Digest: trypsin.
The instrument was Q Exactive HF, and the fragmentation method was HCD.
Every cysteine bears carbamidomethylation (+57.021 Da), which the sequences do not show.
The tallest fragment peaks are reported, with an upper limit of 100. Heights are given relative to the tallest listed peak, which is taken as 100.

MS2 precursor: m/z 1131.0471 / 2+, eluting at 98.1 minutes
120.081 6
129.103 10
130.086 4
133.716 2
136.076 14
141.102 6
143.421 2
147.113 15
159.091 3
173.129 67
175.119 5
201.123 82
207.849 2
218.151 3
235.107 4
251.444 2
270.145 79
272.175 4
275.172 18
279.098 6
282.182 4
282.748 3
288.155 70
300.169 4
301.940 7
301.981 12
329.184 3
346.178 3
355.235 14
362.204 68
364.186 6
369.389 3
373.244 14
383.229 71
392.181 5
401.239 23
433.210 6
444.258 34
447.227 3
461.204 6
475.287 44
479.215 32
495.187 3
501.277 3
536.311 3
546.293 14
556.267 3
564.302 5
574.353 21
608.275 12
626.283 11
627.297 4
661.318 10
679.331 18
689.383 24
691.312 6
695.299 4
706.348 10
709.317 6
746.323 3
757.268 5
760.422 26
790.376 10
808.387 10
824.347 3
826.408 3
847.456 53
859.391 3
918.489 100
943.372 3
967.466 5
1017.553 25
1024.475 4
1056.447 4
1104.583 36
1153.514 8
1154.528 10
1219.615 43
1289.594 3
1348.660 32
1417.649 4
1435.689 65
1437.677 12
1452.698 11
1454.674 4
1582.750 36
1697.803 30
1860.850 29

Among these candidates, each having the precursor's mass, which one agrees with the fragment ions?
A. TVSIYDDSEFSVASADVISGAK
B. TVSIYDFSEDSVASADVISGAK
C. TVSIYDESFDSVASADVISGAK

B
How many b and y ions does each candidate match? 20 for A, 24 for B and 22 for C.

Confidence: almost certain
Fragment ions: 120.08: immonium F; 129.10: y1-H2O+; 130.09: y1-NH3+; 136.08: immonium Y; 147.11: y1+; 173.13: a2+; 201.12: b2+; 218.15: y2+; 235.11: int FS; 270.15: b3-H2O+; 275.17: y3+; 279.10: int YD; 288.16: b3+; 329.18: int VASA; 346.18: int SIY-H2O; 362.20: y4+; 364.19: int SIY; 373.24: a4+; 383.23: b4-H2O+; 392.18: int IYD; 401.24: b4+; 475.29: y5+; 479.22: int SIYD; 536.31: a5+; 546.29: b5-H2O+; 564.30: b5+; 574.35: y6+; 661.32: b6-H2O+; 679.33: b6+; 689.38: y7+; 760.42: y8+; 808.39: b7-H2O+; 826.41: b7+; 847.46: y9+; 918.49: y10+; 1017.55: y11+; 1104.58: y12+; 1219.62: y13+; 1348.66: y14+; 1435.69: y15+; 1582.75: y16+; 1697.80: y17+; 1860.85: y18+